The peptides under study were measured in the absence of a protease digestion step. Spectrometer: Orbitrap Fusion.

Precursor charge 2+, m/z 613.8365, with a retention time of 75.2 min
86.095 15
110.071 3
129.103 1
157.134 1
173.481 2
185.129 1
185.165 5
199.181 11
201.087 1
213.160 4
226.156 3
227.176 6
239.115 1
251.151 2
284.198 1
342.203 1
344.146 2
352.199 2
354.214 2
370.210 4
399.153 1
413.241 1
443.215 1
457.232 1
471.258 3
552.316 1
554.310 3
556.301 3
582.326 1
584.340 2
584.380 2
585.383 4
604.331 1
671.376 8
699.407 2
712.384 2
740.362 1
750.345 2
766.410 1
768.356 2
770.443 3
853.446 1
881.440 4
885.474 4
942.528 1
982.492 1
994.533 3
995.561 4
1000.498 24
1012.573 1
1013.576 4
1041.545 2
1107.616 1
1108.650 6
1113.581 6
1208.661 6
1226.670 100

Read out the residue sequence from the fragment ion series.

The neutral mass is 1225.658 Da for the 2+ precursor at m/z 613.8365.

From a start of water plus a proton (19.018), the y ions read from the C-terminal end:
y? 370.210: +351.192 = a gap that this step does not resolve
y? 471.258: +101.048 = T
y? 584.340: +113.082 = L/I
y? 671.376: +87.036 = S
y? 770.443: +99.067 = V
y? 885.474: +115.031 = D
y? 1000.498: +115.024 = D
y? 1113.581: +113.083 = L/I
Step from the final y ion to the whole peptide (MH+): 113.08 = L/I

b series, reading in from the N-terminus, initial value a proton (1.007):
b2 227.176: +226.169 = a mass that would fit L/I + L/I
b3 342.203: +115.027 = D
b4 457.232: +115.029 = D
b5 556.301: +99.069 = V
b? 994.533: +438.232 = a gap that this step does not resolve
b? 1107.616: +113.083 = L/I
Last b -> MH+ - H2O (whole peptide): 101.04 = T

Between the cleavages of b 994.533 and y 370.210, by the precursor mass: 137.07 = H

With a calculated mass of 1225.655 Da, ILDDVSLTHLT is the matched peptide. These steps cannot tell L from I.

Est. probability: 99%
Annotation: 86.095: imm(L/I) | 110.071: imm(H) | 199.181: a2 | 227.176: b2 | 342.203: b3 | 344.146: LDD internal | 352.199: y3-H2O | 370.210: y3 | 443.215: LDDV internal | 457.232: b4 | 471.258: y4 | 554.310: b10^2 | 556.301: b5 | 584.340: y5 | 671.376: y6 | 770.443: y7 | 885.474: y8 | 982.492: y9-H2O | 994.533: b9 | 1000.498: y9 | 1107.616: b10 | 1113.581: y10 | 1226.670: prec
Probably mixed in: VLAEIDPKQLV, charge 2, m/z 612.86; its peaks: 213.160: b2 | 284.198: b3 | 413.241: b4 | 584.380: y5 | 699.407: y6 | 1012.573: y9